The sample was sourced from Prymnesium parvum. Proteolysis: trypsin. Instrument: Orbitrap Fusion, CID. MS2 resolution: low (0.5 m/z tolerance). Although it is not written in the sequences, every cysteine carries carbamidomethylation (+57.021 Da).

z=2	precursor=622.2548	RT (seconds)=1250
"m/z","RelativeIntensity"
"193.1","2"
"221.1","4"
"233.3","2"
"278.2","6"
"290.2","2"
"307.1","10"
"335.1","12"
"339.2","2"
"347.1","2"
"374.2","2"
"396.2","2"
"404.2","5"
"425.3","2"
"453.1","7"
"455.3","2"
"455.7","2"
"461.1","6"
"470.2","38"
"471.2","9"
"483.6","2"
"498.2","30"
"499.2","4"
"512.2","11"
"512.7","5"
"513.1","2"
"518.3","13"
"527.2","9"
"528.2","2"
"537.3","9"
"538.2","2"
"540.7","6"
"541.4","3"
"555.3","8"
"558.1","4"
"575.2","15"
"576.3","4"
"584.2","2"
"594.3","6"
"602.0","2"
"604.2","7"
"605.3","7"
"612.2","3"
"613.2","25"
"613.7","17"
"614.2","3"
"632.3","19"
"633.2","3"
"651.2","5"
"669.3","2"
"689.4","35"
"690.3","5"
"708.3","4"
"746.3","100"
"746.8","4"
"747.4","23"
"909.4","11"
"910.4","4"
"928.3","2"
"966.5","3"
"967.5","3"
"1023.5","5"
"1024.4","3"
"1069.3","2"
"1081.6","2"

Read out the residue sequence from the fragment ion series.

A precursor at m/z 622.2548 with charge 2+ means a neutral mass of 1242.495 Da.

With water plus a proton (19.018) as the starting point, the y ladder from the C-terminus reads:
y2 290.2: +271.2 = a gap that may be D + R (this step gives no order)
y3 347.1: +56.9 = G
y4 404.2: +57.1 = G
y5 461.1: +56.9 = G
y6 518.3: +57.2 = G
y7 575.2: +56.9 = G
y8 632.3: +57.1 = G
y9 689.4: +57.1 = G
y10 746.3: +56.9 = G
y11 909.4: +163.1 = Y
y12 966.5: +57.1 = G
y13 1023.5: +57.0 = G
Whole peptide (MH+) minus the last y ion: 220.0 = a gap that may be G + Y (this step gives no order)

Here is the b series, read from the N-terminus and starting from a proton (1.007):
b2 221.1: +220.1 = a gap that may be G + Y (this step gives no order)
b3 278.2: +57.1 = G
b4 335.1: +56.9 = G
b5 498.2: +163.1 = Y
b6 555.3: +57.1 = G
b7 612.2: +56.9 = G
b8 669.3: +57.1 = G
b(n) 1069.3: +400.0 = a stretch of undetermined residues
Remainder from the last b ion to MH+ minus water: 156.2 = R

Between the cleavages of b 1069.3 and y 290.2, by the precursor mass: 115.0 = D

Combined: <220.1>GGYGGGGGGGGDR. These steps give only the mass of each gap.

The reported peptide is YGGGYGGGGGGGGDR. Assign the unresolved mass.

220.1 = YG (calculated 220.085)
The whole peptide comes to 1242.501 Da, against 1242.495 measured.

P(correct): 0.99
Fragment assignments: {"746.3": "y_10+", "470.2": "a_5+", "689.4": "y_9+", "498.2": "b_5+", "613.2": "prec-H2O++", "632.3": "y_8+", "575.2": "y_7+", "518.3": "y_6+", "335.1": "b_4+", "909.4": "y_11+", "512.2": "y_13++", "307.1": "a_4+", "537.3": "b_6-H2O+", "527.2": "a_6+", "555.3": "b_6+", "540.7": "y_14++", "594.3": "b_7-H2O+", "278.2": "b_3+", "461.1": "y_5+", "651.2": "b_8-H2O+", "690.3": "y_9+ 13C", "404.2": "y_4+", "1023.5": "y_13+", "499.2": "b_5+ 13C", "910.4": "y_11+ 13C", "576.3": "y_7+ 13C", "221.1": "b_2+", "708.3": "b_9-H2O+", "633.2": "y_8+ 13C", "612.2": "b_7+", "1024.4": "y_13+ 13C", "966.5": "y_12+", "1069.3": "b_14+", "290.2": "y_2+", "669.3": "b_8+", "347.1": "y_3+", "584.2": "a_7+", "193.1": "a_2+"}